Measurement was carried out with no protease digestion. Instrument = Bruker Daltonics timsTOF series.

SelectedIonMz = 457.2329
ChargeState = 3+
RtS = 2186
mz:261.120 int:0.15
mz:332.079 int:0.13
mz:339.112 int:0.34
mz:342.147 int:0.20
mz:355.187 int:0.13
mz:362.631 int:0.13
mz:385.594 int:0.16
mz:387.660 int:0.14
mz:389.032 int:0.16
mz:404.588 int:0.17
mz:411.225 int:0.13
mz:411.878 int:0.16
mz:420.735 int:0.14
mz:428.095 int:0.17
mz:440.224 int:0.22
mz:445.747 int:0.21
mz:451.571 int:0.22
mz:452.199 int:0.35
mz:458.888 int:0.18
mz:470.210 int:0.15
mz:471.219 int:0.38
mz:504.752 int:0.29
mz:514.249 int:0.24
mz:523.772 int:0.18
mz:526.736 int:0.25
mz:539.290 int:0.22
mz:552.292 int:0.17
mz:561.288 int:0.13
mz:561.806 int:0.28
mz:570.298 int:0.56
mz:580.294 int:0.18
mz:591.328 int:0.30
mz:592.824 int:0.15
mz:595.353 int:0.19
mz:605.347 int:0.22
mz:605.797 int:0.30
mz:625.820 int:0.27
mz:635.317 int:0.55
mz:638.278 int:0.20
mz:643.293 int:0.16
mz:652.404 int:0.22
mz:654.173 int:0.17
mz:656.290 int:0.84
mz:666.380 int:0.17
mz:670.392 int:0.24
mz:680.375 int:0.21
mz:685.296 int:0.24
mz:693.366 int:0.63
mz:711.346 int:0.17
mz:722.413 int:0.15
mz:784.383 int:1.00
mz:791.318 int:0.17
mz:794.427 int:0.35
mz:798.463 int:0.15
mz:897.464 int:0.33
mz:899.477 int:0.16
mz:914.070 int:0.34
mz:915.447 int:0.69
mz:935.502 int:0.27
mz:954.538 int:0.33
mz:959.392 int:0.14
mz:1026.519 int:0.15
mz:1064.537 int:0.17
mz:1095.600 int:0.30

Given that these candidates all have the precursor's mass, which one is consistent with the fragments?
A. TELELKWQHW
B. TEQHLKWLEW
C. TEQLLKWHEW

Best fit: A
Ion matches (b and y): 6 for A, 1 for B and 2 for C.

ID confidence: very high, 99%
Ions assigned: y_5 at 784.383, y_4 at 656.290, y_8^2 at 570.298, y_3-H2O at 452.199, y_6 at 897.464, y_7-H2O^2 at 504.752, y_9-H2O^2 at 625.820, y_4-H2O at 638.278, int. KWQH at 580.294, y_3 at 470.210, y_7 at 1026.519, y_8-H2O^2 at 561.288